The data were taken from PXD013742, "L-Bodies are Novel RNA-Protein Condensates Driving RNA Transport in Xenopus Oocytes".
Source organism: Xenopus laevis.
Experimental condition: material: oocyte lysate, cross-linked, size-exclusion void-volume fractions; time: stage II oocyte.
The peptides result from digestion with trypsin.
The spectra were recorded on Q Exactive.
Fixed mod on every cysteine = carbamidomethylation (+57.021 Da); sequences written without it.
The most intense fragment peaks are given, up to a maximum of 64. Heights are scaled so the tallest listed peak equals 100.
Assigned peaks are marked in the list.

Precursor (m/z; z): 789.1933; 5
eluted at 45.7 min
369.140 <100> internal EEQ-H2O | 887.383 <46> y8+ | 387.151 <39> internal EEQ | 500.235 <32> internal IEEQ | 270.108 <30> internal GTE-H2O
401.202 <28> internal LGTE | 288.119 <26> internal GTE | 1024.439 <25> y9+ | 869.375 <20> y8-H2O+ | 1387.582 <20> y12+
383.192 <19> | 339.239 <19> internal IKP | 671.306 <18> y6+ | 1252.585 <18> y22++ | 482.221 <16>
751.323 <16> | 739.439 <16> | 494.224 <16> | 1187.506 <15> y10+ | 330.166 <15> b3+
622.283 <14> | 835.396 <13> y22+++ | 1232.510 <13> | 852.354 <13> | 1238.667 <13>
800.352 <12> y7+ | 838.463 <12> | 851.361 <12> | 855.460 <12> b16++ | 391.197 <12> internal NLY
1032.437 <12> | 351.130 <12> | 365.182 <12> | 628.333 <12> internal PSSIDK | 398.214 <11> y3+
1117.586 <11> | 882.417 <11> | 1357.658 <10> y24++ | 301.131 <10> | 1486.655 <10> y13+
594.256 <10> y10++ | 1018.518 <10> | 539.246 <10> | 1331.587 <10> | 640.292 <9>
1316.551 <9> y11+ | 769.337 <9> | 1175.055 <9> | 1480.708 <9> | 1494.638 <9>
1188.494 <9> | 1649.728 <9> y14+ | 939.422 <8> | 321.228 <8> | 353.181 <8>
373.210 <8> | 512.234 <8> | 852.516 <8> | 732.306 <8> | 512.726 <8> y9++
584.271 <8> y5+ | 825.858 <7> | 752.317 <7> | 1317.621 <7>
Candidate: SIEEQLGTEIKPIPSSIDKNLYVAEYHSESGENKH (confidence 90%)
Explained intensity: 60% | Bond coverage: 15 of 34 | Source protein: RNA helicase (ddx6.S, A0A310UBP8) | Organism: Xenopus laevis | Precursor neutral mass: 3940.930 Da